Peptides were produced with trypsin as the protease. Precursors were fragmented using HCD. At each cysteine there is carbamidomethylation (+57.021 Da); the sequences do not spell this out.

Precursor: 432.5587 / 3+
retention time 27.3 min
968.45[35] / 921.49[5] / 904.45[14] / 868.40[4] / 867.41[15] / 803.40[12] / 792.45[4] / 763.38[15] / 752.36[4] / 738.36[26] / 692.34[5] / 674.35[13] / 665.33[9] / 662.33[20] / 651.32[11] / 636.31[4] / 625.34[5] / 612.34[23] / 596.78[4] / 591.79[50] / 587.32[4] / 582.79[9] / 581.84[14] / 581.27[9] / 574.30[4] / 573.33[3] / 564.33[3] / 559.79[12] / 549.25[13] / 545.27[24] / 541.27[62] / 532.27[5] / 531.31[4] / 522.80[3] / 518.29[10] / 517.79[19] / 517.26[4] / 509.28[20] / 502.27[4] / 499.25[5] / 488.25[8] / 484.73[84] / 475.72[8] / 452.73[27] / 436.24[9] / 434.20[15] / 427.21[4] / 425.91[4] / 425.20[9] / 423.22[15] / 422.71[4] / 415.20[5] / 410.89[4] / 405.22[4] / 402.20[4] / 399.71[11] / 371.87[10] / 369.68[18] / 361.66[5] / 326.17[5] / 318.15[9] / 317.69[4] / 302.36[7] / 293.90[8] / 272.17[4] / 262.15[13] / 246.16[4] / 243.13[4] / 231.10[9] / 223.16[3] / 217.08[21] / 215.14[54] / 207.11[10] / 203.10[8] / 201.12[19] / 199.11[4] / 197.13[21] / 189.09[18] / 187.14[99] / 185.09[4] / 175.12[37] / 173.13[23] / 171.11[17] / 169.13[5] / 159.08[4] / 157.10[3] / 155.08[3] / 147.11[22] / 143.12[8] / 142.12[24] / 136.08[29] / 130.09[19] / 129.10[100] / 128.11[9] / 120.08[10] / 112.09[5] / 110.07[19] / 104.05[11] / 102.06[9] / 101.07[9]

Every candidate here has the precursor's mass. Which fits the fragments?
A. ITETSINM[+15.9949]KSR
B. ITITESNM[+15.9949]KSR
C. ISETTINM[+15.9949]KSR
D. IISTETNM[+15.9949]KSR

The answer is B, ITITESNM[+15.9949]KSR. For the b and y ions, the match counts are 8 for A, 12 for B, 7 for C and 6 for D.

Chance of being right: 99%
Assigned peaks: {"a(2)": 187.14, "y(8)++": 484.73, "y(9)++": 541.27, "b(2)": 215.14, "y(10)++": 591.79, "y(1)": 175.12, "y(8)": 968.45, "y(8)-CH4SO++": 452.73, "y(6)": 738.36, "internal ES": 217.08, "b(2)-H2O": 197.13, "y(6)++": 369.68, "internal ES-CO": 189.09, "y(7)++": 434.20, "y(7)": 867.41, "y(8)-CH4SO": 904.45, "y(2)": 262.15, "y(7)-CH4SO": 803.40, "y(10)-CH4SO++": 559.79, "imm. M": 104.05, "y(5)": 651.32, "y(7)-H2O++": 425.20, "internal TE": 231.10, "imm. E": 102.06, "y(10)-H2O++": 582.79, "internal TE-CO": 203.10, "y(8)-H2O++": 475.72, "y(9)-H2O++": 532.27, "imm. R-NH3": 112.09, "y(5)-CH4SO": 587.32, "y(7)-CH4SO++": 402.20}